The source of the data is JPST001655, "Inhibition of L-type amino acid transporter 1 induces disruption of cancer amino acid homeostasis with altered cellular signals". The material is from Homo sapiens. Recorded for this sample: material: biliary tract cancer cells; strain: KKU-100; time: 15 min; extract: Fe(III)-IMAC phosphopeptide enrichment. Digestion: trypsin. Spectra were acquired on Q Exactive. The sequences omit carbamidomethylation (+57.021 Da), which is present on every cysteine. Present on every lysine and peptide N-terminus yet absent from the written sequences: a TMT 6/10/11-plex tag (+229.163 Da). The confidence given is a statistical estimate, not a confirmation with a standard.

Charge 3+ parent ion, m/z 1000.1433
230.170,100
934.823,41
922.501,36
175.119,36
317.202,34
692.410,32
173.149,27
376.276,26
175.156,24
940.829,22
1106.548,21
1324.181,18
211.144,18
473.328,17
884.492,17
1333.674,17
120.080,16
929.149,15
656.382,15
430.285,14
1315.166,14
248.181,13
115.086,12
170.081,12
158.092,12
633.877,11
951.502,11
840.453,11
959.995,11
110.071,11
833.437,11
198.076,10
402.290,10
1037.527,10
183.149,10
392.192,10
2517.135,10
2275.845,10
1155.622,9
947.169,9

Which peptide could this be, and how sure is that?
SLPELDRDKS(ph)DS(ph)DTEGLLFSR
Chance of being right: 99%

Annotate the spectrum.
Imm-F = 120.080, y1-NH3 = 158.092, y1 = 175.119, whole tag = 230.170, b1 = 317.202, y3-NH3 = 392.192, a2 = 402.290, b2 = 430.285, b4 = 656.382, y6 = 692.410, b6 = 884.492, y8 = 922.501, y9 = 1037.527, y10-H3PO4 = 1106.548, b8 = 1155.622

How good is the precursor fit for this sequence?
The error is -2.0 ppm relative to the theoretical m/z of 1000.1453.

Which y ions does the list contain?
y1, y6, y8 and y9.

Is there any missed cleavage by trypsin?
2 found, after R7 and K9.